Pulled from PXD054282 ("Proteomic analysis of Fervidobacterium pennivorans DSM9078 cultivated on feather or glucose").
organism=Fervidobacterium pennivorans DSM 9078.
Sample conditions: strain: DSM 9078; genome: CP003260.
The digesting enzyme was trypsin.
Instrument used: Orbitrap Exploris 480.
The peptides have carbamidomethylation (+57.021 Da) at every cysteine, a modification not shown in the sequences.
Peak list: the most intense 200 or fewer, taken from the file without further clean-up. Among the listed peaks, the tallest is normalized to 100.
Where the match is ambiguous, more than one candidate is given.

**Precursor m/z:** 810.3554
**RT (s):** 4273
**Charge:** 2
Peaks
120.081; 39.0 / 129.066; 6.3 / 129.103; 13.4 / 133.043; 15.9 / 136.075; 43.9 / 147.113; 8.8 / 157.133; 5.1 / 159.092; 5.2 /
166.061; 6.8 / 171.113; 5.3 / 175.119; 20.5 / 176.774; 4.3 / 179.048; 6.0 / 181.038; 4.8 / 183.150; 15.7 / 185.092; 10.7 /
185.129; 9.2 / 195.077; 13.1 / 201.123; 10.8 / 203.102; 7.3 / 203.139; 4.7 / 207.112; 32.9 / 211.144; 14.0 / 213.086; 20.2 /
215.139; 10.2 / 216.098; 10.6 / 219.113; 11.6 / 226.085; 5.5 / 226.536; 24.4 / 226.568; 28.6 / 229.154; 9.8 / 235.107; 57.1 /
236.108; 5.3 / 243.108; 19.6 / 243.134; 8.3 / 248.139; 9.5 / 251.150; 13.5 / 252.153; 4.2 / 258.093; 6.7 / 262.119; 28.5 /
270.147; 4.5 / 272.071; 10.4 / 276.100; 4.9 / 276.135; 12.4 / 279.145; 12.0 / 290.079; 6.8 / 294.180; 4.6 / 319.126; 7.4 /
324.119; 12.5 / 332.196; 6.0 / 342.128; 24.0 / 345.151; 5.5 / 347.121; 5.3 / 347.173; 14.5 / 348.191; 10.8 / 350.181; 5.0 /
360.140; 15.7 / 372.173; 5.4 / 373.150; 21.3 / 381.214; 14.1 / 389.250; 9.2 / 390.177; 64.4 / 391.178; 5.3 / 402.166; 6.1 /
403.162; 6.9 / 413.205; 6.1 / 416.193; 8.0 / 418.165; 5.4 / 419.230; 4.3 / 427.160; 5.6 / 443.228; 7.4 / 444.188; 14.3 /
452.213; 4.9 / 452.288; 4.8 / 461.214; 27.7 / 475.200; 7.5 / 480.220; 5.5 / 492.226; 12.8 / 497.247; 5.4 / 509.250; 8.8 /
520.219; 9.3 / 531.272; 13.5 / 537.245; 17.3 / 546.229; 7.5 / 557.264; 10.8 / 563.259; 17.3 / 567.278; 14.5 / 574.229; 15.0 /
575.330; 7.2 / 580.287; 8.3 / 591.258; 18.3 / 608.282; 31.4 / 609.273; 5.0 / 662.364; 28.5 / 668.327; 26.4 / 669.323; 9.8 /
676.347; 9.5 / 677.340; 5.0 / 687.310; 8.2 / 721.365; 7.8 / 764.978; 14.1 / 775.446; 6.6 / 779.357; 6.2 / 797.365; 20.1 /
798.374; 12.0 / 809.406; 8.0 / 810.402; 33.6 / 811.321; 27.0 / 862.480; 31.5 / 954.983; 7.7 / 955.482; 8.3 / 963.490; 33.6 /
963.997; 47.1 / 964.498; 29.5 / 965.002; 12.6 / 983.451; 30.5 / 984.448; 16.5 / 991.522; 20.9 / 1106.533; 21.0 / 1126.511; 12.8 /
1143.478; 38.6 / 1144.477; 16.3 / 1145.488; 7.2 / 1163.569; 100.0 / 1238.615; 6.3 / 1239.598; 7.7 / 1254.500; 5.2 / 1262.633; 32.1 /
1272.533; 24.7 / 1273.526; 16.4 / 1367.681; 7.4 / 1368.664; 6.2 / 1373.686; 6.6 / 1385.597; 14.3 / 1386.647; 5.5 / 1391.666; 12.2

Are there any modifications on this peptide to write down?
No reportable modification.

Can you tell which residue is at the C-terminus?
Lysine [K].

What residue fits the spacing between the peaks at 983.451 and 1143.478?
Gap: 160.027 | Match: cysteine (C) with carbamidomethylation | Residue mass: 160.031

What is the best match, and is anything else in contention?
YALECWETGESFK
P(correct): 99%

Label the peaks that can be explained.
390.177 is y7-H2O^2+, 235.107 is b2, 136.075 is Y immonium, 120.081 is F immonium, 1143.478 is y9, 207.112 is a2, 983.451 is y8, 668.327 is y6, 1272.533 is y10, 797.365 is y7, 984.448 is y8 M+1, 1273.526 is y10 M+1, 1144.477 is y9 M+1, 133.043 is C(cam) immonium, 567.278 is y5, 1385.597 is y11, 381.214 is y3, 129.103 is y1-H2O, 492.226 is y8^2+, 798.374 is y7 M+1, 348.191 is b3, 147.113 is y1, 1145.488 is y9 M+2, 403.162 is internal-LEC, 779.357 is y7-H2O, 236.108 is b2 M+1, 159.092 is W immonium, 1254.500 is y10-H2O, 294.180 is y2

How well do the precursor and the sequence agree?
With a calculated m/z of 810.3560, the error comes to -0.7 ppm.

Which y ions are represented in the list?
y1, y2, y3, y5, y6, y7, y8, y9, y10 and y11.